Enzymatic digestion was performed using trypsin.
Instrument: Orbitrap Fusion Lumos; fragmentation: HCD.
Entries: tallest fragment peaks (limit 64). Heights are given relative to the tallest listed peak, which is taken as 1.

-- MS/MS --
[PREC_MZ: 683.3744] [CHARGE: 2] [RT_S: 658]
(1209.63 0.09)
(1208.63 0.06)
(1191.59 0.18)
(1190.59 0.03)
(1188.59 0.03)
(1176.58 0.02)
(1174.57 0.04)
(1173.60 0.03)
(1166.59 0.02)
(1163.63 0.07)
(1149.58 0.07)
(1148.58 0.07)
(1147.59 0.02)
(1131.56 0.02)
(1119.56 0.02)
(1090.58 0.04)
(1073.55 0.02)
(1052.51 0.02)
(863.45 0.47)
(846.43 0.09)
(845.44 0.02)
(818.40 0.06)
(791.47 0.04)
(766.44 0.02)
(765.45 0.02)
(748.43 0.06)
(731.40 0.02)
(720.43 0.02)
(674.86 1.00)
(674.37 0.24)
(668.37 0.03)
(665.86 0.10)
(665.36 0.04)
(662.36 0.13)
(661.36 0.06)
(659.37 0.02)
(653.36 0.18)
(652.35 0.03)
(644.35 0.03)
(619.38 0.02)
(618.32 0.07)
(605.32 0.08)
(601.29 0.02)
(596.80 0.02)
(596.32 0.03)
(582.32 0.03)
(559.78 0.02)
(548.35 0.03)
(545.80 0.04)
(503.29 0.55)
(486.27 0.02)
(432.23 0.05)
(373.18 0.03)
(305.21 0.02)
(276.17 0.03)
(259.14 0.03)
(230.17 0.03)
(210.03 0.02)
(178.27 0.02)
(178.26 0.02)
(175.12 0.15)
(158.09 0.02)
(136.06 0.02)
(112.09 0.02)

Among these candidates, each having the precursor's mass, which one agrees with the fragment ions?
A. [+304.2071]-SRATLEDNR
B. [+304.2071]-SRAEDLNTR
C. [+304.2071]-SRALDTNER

B; [+304.2071]-SRAEDLNTR. Tally of matched b and y ions: 6 for A, 13 for B and 5 for C.

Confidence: 99%
Identified fragments:
mz,ion
112.09,Imm-R-NH3
158.09,y1-NH3
175.12,y1
259.14,y2-NH3
276.17,y2
305.21,tag ion
373.18,y3-NH3
432.23,b5²⁺
486.27,y4-NH3
503.29,y4
545.80,b7²⁺
548.35,b2
596.32,b8²⁺
601.29,y5-NH3
618.32,y5
619.38,b3
674.37,p-H2O²⁺
674.86,p-NH3²⁺
720.43,a4
731.40,b4-NH3
748.43,b4
818.40,y7
845.44,b5-H2O
846.43,b5-NH3
863.45,b5
1073.55,b7-NH3
1090.58,b7